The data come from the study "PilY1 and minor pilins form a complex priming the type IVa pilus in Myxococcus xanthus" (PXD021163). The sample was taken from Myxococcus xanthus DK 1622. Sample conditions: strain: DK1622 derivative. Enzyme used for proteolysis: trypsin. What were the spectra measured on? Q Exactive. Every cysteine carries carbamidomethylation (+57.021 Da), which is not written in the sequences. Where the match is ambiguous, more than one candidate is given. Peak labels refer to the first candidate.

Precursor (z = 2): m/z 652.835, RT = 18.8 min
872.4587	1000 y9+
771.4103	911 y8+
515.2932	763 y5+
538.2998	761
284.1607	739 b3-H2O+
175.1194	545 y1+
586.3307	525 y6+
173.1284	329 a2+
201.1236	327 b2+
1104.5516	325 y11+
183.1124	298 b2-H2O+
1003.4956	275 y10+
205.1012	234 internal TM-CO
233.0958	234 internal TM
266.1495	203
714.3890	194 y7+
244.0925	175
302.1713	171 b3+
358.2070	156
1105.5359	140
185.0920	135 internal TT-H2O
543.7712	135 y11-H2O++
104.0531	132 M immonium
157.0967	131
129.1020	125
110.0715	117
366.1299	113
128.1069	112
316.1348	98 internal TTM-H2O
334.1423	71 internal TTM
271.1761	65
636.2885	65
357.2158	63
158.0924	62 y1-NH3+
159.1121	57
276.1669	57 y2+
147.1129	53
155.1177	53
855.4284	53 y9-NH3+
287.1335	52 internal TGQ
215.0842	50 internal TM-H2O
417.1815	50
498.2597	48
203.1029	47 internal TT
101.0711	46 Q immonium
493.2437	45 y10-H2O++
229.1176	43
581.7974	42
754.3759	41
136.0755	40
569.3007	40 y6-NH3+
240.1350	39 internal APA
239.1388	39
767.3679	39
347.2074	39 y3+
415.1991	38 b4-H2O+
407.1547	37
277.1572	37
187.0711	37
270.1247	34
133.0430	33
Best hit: VTTMTGQAPAATR
Match confidence: secure
Modifications: none
Molecular formula: C53H93N17O19S
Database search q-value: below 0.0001
From protein: Chemotaxis protein CheA (difE, Q1CXR4)
Location: 124-136
Taxon: Myxococcus xanthus
Observed mass: 1303.655 Da